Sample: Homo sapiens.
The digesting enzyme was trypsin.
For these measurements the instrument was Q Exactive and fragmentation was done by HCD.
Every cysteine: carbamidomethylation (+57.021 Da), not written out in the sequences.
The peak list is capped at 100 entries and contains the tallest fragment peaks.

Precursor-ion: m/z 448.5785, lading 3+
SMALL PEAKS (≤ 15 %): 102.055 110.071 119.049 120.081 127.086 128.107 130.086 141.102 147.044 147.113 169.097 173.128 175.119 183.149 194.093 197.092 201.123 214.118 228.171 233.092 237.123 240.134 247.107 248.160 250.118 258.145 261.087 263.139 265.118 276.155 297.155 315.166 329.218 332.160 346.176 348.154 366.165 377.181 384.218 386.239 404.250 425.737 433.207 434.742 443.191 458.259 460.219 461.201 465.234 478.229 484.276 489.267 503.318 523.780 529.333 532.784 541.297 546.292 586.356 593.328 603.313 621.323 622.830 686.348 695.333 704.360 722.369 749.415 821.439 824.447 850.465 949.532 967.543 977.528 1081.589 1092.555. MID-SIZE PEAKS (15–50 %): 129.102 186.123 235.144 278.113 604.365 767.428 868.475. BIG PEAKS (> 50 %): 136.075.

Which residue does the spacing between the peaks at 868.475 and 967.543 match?
Taking the difference yields 99.068, in agreement with valine (V), residue mass 99.068.

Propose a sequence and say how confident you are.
{"VYNVTYTVKEK": "99%"}

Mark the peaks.
147.113 y1 | 276.155 y2 | 404.250 y3 | 503.318 y4 | 604.365 y5 | 767.428 y6 | 384.218 y6++ | 868.475 y7 | 434.742 y7++ | 967.543 y8 | 484.276 y8++ | 1081.589 y9 | 541.297 y9++ | 622.830 y10++ | 263.139 b2 | 377.181 b3 | 129.102 y1-H2O | 130.086 y1-NH3 | 258.145 y2-H2O | 386.239 y3-H2O | 586.356 y5-H2O | 749.415 y6-H2O | 850.465 y7-H2O | 425.737 y7-H2O++ | 949.532 y8-H2O | 532.784 y9-NH3++ | 235.144 a2 | 173.128 internal VT-CO | 186.123 internal NV-CO | 201.123 internal VT | 214.118 internal NV | 228.171 internal VK | 237.123 internal TY-CO | 247.107 internal TY-H2O | 250.118 internal YN-CO | 265.118 internal TY | 278.113 internal YN | 297.155 internal NVT-H2O | 315.166 internal NVT | 329.218 internal TVK | 348.154 internal TYT-H2O | 366.165 internal TYT | 458.259 internal TVKE | 465.234 internal VTYT | 478.229 internal YNVT | 102.055 E immonium | 136.075 Y immonium

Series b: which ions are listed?
b2 and b3.

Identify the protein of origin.
Filamin-C (FLNC, Q14315), residues 2691 to 2701.

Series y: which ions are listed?
y1, y2, y3, y4, y5, y6, y7, y8, y9 and y10.

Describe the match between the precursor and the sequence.
That is an error of +0.3 ppm, since the calculated m/z is 448.5784.